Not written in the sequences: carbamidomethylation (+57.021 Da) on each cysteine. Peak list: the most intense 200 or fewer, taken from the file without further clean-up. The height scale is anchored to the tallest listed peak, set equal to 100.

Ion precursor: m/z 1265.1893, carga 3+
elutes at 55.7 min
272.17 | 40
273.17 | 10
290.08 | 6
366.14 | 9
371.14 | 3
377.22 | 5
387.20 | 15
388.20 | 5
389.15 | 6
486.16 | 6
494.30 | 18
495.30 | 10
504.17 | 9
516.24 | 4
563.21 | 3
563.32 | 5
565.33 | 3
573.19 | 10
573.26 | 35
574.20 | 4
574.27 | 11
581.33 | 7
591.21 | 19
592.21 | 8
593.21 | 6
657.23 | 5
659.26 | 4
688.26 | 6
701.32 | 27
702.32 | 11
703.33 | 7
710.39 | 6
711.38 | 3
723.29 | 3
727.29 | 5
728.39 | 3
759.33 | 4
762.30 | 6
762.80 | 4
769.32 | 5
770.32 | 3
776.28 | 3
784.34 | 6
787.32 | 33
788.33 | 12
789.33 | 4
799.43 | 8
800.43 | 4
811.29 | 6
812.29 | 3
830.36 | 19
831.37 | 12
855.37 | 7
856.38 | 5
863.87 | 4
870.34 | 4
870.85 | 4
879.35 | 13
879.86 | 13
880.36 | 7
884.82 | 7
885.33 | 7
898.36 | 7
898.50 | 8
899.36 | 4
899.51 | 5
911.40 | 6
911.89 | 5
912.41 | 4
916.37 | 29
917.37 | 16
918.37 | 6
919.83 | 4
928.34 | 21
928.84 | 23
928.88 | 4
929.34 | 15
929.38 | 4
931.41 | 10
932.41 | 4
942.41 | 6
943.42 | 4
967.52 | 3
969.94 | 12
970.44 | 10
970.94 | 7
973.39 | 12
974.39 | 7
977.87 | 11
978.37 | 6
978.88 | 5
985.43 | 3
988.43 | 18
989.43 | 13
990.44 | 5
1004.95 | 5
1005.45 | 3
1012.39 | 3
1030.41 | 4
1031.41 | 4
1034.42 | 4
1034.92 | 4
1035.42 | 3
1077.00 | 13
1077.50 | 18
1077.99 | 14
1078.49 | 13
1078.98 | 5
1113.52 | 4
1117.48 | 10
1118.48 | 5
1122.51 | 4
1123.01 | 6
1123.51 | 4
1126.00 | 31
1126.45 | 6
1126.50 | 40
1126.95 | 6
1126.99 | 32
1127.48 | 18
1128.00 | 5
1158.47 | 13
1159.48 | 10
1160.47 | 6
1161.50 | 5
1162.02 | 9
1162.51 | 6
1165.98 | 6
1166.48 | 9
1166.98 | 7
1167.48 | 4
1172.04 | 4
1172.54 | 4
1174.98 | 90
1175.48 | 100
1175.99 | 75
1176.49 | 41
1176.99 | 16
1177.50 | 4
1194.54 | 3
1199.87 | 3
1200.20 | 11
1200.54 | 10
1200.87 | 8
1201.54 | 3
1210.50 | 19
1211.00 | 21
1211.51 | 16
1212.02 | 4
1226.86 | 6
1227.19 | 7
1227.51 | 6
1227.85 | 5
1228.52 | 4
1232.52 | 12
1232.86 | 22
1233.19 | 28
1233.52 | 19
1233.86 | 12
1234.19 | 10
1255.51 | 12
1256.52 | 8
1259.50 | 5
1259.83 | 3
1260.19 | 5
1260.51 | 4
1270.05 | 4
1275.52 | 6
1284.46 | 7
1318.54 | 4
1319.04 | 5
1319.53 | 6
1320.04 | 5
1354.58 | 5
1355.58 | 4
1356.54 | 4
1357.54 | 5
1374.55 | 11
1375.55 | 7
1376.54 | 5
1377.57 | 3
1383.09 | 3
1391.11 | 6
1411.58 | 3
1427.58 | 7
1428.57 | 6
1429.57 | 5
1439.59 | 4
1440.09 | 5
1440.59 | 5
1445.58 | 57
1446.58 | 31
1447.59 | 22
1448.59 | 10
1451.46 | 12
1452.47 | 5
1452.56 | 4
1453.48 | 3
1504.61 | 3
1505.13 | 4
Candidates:
1) ECVDSPVEGGQSEAPPSLVSFAVS(+79.97)S(+79.97)EGTEQGEDPR (confidence 0.99)
Modifications: phosphorylation on S24 and phosphorylation on S25
Monoisotopic mass: 3792.5387 Da
Bonds covered: 29 of 34
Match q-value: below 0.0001
Ion assignments:
y2: 272.17
y3: 387.20
y4: 516.24
y5: 573.26
y6: 701.32
y7: 830.36
y8: 931.41
y9: 988.43
y10: 1117.48
y11: 1284.46
y12: 1451.46
y14^2: 811.29
y15^2: 884.82
y16^2: 928.34
y17^2: 977.87
y18^2: 1034.42
y20^2: 1126.45
y21^2: 1174.98
y22^2: 1210.50
y24^2: 1318.54
y27^2: 1439.59
b2: 290.08
b3: 389.15
b4: 504.17
b5: 591.21
b6: 688.26
b7: 787.32
b8: 916.37
b9: 973.39
b10: 1030.41
b11: 1158.47
b13: 1374.55
b14: 1445.58
y13-H3PO4: 1452.56
y14-H3PO4^2: 762.30
y16-H3PO4^2: 879.35
y16-NH3^2: 919.83
y17-H3PO4^2: 928.88
y18-H3PO4^2: 985.43
y21-H3PO4^2: 1126.00
y21-H2O^2: 1165.98
b3-H2O: 371.14
b4-H2O: 486.16
b5-H2O: 573.19
b7-H2O: 769.32
b8-H2O: 898.36
b10-H2O: 1012.39
b13-H2O: 1356.54
b14-H2O: 1427.58
a5: 563.21
a7: 759.33
prec-H3PO4^3: 1232.52
prec-NH3^3: 1259.50
internal-PPSLV: 494.30
internal-PPSLVS: 581.33
y2 isotope: 273.17
y3 isotope: 388.20
internal-PPSLV isotope: 495.30
b5-H2O isotope: 574.20
y5 isotope: 574.27
b5 isotope: 592.21
b5 2nd isotope: 593.21
y6 isotope: 702.32
y6 2nd isotope: 703.33
y14-H3PO4^2 isotope: 762.80
b7-H2O isotope: 770.32
b7 isotope: 788.33
b7 2nd isotope: 789.33
y7 isotope: 831.37
y16-H3PO4^2 isotope: 879.86
y16-H3PO4^2 2nd isotope: 880.36
b8-H2O isotope: 899.36
b8 isotope: 917.37
b8 2nd isotope: 918.37
y16^2 isotope: 928.84
y16^2 2nd isotope: 929.34
y17-H3PO4^2 isotope: 929.38
y8 isotope: 932.41
b9 isotope: 974.39
y17^2 isotope: 978.37
y17^2 2nd isotope: 978.88
y9 isotope: 989.43
y9 2nd isotope: 990.44
b10 isotope: 1031.41
y18^2 isotope: 1034.92
y18^2 2nd isotope: 1035.42
y10 isotope: 1118.48
y21-H3PO4^2 isotope: 1126.50
y20^2 isotope: 1126.95
y21-H3PO4^2 2nd isotope: 1126.99
b11 isotope: 1159.48
b11 2nd isotope: 1160.47
y21-H2O^2 isotope: 1166.48
y21-H2O^2 2nd isotope: 1166.98
y21-H2O^2 3rd isotope: 1167.48
y21^2 isotope: 1175.48
y21^2 2nd isotope: 1175.99
y21^2 3rd isotope: 1176.49
y22^2 isotope: 1211.00
y22^2 2nd isotope: 1211.51
y22^2 3rd isotope: 1212.02
prec-H3PO4^3 isotope: 1232.86
prec-H3PO4^3 2nd isotope: 1233.19
prec-H3PO4^3 3rd isotope: 1233.52
prec-NH3^3 isotope: 1259.83
y24^2 isotope: 1319.04
y24^2 2nd isotope: 1319.53
y24^2 3rd isotope: 1320.04
b13-H2O isotope: 1357.54
b13 isotope: 1375.55
b13 2nd isotope: 1376.54
b14-H2O isotope: 1428.57
b14-H2O 2nd isotope: 1429.57
y27^2 isotope: 1440.09
y27^2 2nd isotope: 1440.59
b14 isotope: 1446.58
b14 2nd isotope: 1447.59
b14 3rd isotope: 1448.59
y12 isotope: 1452.47
y12 2nd isotope: 1453.48

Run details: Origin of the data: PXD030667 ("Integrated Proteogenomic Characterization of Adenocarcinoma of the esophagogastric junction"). Species sampled: Homo sapiens. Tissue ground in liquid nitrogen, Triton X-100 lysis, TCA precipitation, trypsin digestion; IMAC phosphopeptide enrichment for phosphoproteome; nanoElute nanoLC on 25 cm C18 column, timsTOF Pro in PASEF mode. Enzymatic digestion was performed using trypsin.